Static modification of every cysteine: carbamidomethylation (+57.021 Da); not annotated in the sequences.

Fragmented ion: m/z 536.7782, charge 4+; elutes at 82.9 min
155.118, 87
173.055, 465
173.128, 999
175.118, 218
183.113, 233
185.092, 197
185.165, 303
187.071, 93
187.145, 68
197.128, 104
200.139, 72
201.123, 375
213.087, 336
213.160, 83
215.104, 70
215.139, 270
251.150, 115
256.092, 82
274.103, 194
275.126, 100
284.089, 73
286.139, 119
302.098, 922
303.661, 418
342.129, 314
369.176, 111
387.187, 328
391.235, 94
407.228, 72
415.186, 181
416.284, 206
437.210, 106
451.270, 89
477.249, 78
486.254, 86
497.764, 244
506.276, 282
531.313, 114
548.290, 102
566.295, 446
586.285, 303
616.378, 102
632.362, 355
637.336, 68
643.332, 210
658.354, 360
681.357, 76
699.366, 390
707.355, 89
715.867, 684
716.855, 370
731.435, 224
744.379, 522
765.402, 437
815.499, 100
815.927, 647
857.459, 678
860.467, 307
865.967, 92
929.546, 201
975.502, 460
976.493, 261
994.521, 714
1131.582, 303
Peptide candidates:
1) N(deam)GEIVTVDAIHHLTHSMLR | 95%
Formula: C92H150N28O29S
Mass error: -0.3 ppm
Bond coverage: 13 of 18
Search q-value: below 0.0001
Organism: Streptococcus mutans
Order taken from the database: N1-G2, I4-V5, A9-I10, S16-L18
Fragment annotation: 173.06 b2, 173.13 internal VT-CO, 175.12 y1, 183.11 internal VT-H2O, 185.17 internal IV-CO, 187.07 internal GE, 187.15 internal LT-CO, 197.13 internal LT-H2O, 201.12 internal VT, 213.16 internal IV, 215.10 internal VD, 215.14 internal LT, 251.15 internal IH, 274.10 a3, 275.13 internal HH, 284.09 b3-H2O, 286.14 internal VDA, 302.10 b3, 387.19 internal TVDA, 437.21 internal DAIH, 497.76 y8++, 506.28 y4, 566.30 y9++, 643.33 y5, 658.35 y11++, 707.36 y12-NH3++, 715.87 y12++, 744.38 y6, 765.40 y13++, 815.93 y14++, 857.46 y7, 976.49 b18-H2O++, 994.52 y8, 1131.58 y9

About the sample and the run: The sample derives from Streptococcus mutans serotype C. Bligh and Dyer protein extraction, trypsin/Lys-C digestion, nanoLC on C18 with a 260 min gradient, Q Exactive HF Orbitrap, label-free, data-dependent acquisition. The sample: material: cytoplasmic membrane; medium: Terleckyj defined medium; genotype: wild type. Cleavage enzyme: trypsin. Which instrument? Q Exactive HF.